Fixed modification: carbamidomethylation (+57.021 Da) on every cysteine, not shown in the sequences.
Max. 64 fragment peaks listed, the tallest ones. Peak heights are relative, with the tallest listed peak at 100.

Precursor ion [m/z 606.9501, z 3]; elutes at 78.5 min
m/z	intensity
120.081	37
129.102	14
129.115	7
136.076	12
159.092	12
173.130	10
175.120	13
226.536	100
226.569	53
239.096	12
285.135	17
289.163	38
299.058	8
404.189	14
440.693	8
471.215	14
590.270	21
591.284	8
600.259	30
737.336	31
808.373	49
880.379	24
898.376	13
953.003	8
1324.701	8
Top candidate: FHWEPNSIAFWDNR
Estimated confidence: 99%
PTMs: none
Monoisotopic mass: 1817.8274 Da
Error: +0.6 ppm
Matched intensity: 58%
Bond coverage: 10 of 13
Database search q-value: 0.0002
Measured neutral mass: 1817.828 Da
Annotated peaks: 120.081: Imm-F; 129.115: Imm-R; 159.092: Imm-W; 175.120: y1; 285.135: b2; 289.163: y2; 404.189: y3; 440.693: b7-H2O^2+; 471.215: b3; 590.270: y4; 600.259: b4; 737.336: y5; 808.373: y6; 880.379: b7-H2O; 898.376: b7

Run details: The biological material was derived from Fomitopsis pinicola. Protease used: trypsin. Spectra were acquired on Orbitrap Exploris 480.